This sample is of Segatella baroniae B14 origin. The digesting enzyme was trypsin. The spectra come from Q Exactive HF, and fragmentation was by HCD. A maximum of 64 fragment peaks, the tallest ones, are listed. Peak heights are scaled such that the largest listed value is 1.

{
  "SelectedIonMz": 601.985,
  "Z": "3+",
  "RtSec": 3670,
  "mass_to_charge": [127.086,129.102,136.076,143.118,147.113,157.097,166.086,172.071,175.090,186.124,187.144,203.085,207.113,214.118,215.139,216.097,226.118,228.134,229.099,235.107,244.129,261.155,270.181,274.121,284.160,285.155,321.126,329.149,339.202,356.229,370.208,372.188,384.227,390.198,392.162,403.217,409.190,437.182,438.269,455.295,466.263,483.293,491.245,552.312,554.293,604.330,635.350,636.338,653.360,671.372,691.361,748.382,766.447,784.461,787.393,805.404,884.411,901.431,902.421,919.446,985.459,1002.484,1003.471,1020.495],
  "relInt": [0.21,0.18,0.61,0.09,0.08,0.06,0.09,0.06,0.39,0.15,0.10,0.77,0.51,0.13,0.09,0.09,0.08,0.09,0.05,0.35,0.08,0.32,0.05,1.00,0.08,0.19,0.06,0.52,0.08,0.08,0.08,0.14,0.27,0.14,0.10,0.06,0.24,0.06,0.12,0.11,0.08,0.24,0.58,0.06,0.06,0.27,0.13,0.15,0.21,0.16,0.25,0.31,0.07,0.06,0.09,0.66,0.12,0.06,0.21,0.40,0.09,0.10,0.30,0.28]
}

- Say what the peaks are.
  m/z 147.113: y1
m/z 261.155: y2
m/z 390.198: y3
m/z 491.245: y4
m/z 604.330: y5
m/z 691.361: y6
m/z 748.382: y7
m/z 805.404: y8
m/z 919.446: y9
m/z 1020.495: y10
m/z 157.097: b2
m/z 270.181: b3
m/z 384.227: b4
m/z 483.293: b5
m/z 671.372: b7
m/z 784.461: b8
m/z 244.129: y2-NH3
m/z 372.188: y3-H2O
m/z 787.393: y8-H2O
m/z 901.431: y9-H2O
m/z 902.421: y9-NH3
m/z 1002.484: y10-H2O
m/z 1003.471: y10-NH3
m/z 466.263: b5-NH3
m/z 552.312: b6-H2O
m/z 653.360: b7-H2O
m/z 766.447: b8-H2O
m/z 129.102: a2
m/z 356.229: a4
m/z 455.295: a5
m/z 172.071: int(NG)
m/z 186.124: int(NV-CO)
m/z 187.144: int(TI-CO)
m/z 214.118: int(NV)
m/z 215.139: int(TI)
m/z 216.097: int(TN)
m/z 228.134: int(IN)
m/z 285.155: int(GIN)
m/z 403.217: int(STIT)

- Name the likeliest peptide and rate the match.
  VGINVSTITNGGSLTENK
Conf.: confident

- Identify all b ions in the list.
  b2, b3, b4, b5, b7 and b8.

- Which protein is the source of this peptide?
  Outer membrane protein beta-barrel domain-containing protein (PBR_2627, D8DYY2), residues 32 to 49.

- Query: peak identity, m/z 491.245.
  Ion y4 is the peak at m/z 491.245: the last 4 residues (TENK), charge 1+.